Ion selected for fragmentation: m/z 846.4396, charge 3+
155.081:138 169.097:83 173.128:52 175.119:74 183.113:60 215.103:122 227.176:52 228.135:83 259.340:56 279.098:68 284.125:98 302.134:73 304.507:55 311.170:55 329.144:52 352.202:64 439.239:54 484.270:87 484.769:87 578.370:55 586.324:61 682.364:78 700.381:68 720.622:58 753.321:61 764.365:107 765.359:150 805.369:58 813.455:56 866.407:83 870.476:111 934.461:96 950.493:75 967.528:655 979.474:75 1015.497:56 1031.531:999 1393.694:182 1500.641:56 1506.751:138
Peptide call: VDSILLTHIGDDNLPGINSM(ox)LQR
Certainty: fairly high
Modified residues: oxidation on M20
Precursor error: +0.6 ppm
Order taken from the database: V1-D2, I4-N13, N18-Q22
Explained peaks: 175.119 [y1], 764.365 [y6], 439.239 [y7(2+)], 934.461 [y8], 1031.531 [y9], 215.103 [b2], 302.134 [b3], 1393.694 [b13], 1506.751 [b14], 813.455 [y7-64], 870.476 [y8-64], 967.528 [y9-64], 284.125 [b3-18], 155.081 [PG internal], 227.176 [IL internal], 228.135 [NL internal]

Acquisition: Sample organism: Homo sapiens. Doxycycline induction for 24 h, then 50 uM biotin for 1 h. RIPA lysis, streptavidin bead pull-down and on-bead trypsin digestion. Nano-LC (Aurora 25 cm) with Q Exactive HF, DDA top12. Experimental condition: material: cells; extract: streptavidin pull-down of biotinylated proteins. The protease used was trypsin. Spectra from Q Exactive HF. Multiply charged fragments may be listed at their singly charged m/z, since the data were charge-deconvoluted.